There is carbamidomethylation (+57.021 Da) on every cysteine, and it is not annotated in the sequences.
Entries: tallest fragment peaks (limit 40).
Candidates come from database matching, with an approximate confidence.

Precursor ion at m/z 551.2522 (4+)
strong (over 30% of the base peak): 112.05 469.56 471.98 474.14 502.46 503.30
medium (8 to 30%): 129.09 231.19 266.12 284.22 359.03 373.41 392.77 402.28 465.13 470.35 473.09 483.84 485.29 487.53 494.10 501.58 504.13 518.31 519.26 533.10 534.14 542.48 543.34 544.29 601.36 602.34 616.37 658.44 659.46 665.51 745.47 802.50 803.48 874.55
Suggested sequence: KHPGGGESDAS[Phospho]PEAGSGGGGVALK - 0.55; else KHPGGGES[Phospho]DASPEAGSGGGGVALK - 0.30
Protein: Large neutral amino acids transporter small subunit 2 (SLC7A8, Q9UHI5) | Protein's organism: Homo sapiens
Fragment assignments, assuming the first: b2 266.12, y9++ 373.41, b4-H2O 402.28, y7 601.36, b13-H3PO4++ 616.37, y8 658.44, y8 iso1 659.46, b13++ 665.51, y9 745.47, y10 802.50

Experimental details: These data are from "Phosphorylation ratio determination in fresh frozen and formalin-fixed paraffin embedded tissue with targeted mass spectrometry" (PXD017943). Sample source (organism): Homo sapiens. Experimental condition: material: fresh frozen brain tissue; clinical group: normal brain. Mass spectrometer: Orbitrap Fusion Lumos. MS2 resolution: low (0.5 m/z tolerance).